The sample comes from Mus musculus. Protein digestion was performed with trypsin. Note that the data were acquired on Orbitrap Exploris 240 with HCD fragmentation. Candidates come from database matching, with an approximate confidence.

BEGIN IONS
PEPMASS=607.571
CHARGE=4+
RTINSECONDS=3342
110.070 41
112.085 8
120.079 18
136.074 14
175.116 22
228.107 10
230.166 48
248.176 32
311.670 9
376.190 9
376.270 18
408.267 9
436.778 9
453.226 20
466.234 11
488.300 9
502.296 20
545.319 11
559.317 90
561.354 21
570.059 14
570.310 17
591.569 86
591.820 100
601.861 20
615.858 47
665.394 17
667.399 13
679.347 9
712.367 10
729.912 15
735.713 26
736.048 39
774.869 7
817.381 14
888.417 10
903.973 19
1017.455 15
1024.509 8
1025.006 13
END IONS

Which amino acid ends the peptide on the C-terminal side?
That is arginine (R).

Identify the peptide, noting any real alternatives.
(tmt)-VK(tmt)EGMNIVEAM(ox)ERFGSR
Conf.: 0.99

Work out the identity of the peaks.
175.116 [y1]; 466.234 [y4]; 311.670 [y5++]; 376.190 [y6++]; 408.267 [b3++]; 436.778 [b4++]; 502.296 [b5++]; 559.317 [b6++]; 615.858 [b7++]; 665.394 [b8++]; 729.912 [b9++]; 591.569 [prec-CH4SO++++]; 112.085 [immonium R-NH3]; 120.079 [immonium F]; 230.166 [tag ion]; 591.820 [prec-CH4SO++++ M+1]

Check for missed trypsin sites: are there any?
Missed sites: 2, after K2 and R13.

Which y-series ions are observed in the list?
y1, y4, y5 and y6.

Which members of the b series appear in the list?
b3, b4, b5, b6, b7, b8 and b9.